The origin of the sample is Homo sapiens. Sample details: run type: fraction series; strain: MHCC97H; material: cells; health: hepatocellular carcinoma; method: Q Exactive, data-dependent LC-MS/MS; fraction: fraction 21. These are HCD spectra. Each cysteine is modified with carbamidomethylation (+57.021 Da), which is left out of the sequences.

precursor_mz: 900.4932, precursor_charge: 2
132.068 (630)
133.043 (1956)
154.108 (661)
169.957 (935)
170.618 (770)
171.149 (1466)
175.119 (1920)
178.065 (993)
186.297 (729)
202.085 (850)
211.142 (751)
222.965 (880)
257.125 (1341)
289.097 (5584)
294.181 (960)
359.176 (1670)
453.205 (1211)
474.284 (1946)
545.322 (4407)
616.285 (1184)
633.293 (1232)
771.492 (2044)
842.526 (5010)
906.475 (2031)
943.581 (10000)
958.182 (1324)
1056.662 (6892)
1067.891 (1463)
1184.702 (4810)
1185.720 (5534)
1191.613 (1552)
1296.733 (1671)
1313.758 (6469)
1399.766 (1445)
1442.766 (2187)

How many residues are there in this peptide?
It contains 15 residues.

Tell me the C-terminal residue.
Arginine, i.e. R.

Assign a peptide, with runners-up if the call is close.
  VVCQEQLTALLAWIR - very strong, 99%

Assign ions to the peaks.
- 133.043: C(cam) immonium
- 171.149: a2
- 175.119: y1
- 289.097: internal CQ
- 359.176: b3
- 474.284: y3
- 545.322: y4
- 616.285: b5
- 771.492: y6
- 842.526: y7
- 943.581: y8
- 1056.662: y9
- 1296.733: y11-NH3
- 1313.758: y11